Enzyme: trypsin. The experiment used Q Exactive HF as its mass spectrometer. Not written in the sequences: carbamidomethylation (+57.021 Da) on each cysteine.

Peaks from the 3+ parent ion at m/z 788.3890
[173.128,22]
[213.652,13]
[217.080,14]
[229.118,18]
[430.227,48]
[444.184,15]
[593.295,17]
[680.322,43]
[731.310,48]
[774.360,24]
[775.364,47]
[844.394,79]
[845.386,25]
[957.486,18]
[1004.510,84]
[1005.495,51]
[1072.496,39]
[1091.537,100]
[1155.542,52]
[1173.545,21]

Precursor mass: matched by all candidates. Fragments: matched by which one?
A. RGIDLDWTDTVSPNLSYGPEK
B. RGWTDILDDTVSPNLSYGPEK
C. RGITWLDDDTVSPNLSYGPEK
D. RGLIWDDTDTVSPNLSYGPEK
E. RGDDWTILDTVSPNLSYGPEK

Answer: E
Looking at matched b and y ions, we get 8 for A, 8 for B, 8 for C, 8 for D and 11 for E.

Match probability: 99%
Fragment assignments: {"internal DT": 217.080, "internal LD": 229.118, "y4": 430.227, "b4": 444.184, "y5": 593.295, "y6": 680.322, "b6": 731.310, "b7": 844.394, "b8": 957.486, "y9": 1004.510, "b9": 1072.496, "y10": 1091.537, "b10-H2O": 1155.542, "b10": 1173.545}